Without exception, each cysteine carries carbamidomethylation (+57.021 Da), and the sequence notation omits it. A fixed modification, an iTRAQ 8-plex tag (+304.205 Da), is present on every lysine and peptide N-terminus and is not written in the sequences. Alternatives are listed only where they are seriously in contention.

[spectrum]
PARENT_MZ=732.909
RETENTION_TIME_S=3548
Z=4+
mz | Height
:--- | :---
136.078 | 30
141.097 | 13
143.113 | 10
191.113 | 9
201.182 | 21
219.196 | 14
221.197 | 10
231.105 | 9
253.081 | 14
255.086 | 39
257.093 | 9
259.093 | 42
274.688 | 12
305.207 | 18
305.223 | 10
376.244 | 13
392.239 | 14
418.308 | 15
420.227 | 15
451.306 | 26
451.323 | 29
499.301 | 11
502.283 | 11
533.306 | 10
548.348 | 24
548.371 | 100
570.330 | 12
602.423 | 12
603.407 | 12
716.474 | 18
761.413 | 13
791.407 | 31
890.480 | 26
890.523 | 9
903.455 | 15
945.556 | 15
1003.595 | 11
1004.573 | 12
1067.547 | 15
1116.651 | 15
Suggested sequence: IEDEVLITETGYEVLTASIPK - 0.90
Formula: C118[13C]14H218N28[15N]2O43 | Explained intensity: 33% | Bonds covered: 5 of 20 | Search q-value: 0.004 | Source protein: Putative Xaa-Pro aminopeptidase (Ahy_B09g096279, A0A444XJL6) | Location: 439-459 | Observed mass: 2927.607 Da | Order not fixed by the main ion series: I1-E4, T8-I19
Annotated peaks: 548.37 is y2 | 791.41 is b4 | 136.08 is Y immonium | 451.32 is y1 | 890.48 is b5 | 1116.65 is b7 | 274.69 is y2^2+

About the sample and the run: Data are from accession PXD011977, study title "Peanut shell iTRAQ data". This one is from Arachis hypogaea. Digestion of the proteins employed trypsin. Which instrument? TripleTOF 5600.